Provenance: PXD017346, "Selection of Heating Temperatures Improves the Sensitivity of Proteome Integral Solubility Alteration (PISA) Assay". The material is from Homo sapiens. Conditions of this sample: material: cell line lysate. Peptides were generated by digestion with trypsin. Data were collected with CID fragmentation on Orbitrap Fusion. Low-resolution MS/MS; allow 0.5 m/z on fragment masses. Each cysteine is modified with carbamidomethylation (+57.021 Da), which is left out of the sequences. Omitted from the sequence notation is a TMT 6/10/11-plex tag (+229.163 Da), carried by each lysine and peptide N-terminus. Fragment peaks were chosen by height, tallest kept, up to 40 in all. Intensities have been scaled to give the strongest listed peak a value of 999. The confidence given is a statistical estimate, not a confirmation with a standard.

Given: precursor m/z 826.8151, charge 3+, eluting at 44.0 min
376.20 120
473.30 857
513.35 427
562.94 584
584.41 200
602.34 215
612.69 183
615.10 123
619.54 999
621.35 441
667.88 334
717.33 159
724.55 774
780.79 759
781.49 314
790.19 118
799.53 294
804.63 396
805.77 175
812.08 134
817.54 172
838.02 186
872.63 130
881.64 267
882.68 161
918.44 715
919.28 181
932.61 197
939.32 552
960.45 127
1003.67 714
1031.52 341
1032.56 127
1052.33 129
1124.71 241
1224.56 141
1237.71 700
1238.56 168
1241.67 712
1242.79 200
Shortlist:
  RVNSLPEVLPILNSDEPK	0.99
Elemental formula: C105[13C]8H190N26[15N]2O33
Share of listed intensity explained: 84%
Cleavages seen: 12 of 17
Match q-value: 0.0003
Protein: Integrin alpha-6 (ITGA6, P23229)
Species: Homo sapiens
Neutral mass: 2477.423 Da
Peak labels:
376.20 120 y1
473.30 857 y2
513.35 427 b7^2
562.94 584 b8^2
584.41 200 y3-H2O
602.34 215 y3
612.69 183 unassigned
615.10 123 unassigned
619.54 999 b9^2
621.35 441 y9^2
667.88 334 b10^2
717.33 159 y4
724.55 774 b11^2
780.79 759 b12^2
781.49 314 unassigned
790.19 118 unassigned
799.53 294 b5
804.63 396 unassigned
805.77 175 unassigned
812.08 134 unassigned
817.54 172 unassigned
838.02 186 b13^2
872.63 130 b14-H2O^2
881.64 267 b14^2
882.68 161 unassigned
918.44 715 y6
919.28 181 y6 M+1
932.61 197 unassigned
939.32 552 b15^2
960.45 127 unassigned
1003.67 714 b16^2
1031.52 341 y7
1032.56 127 y7 M+1
1052.33 129 b17^2
1124.71 241 b8
1224.56 141 unassigned
1237.71 700 b9
1238.56 168 b9 M+1
1241.67 712 y9
1242.79 200 y9 M+1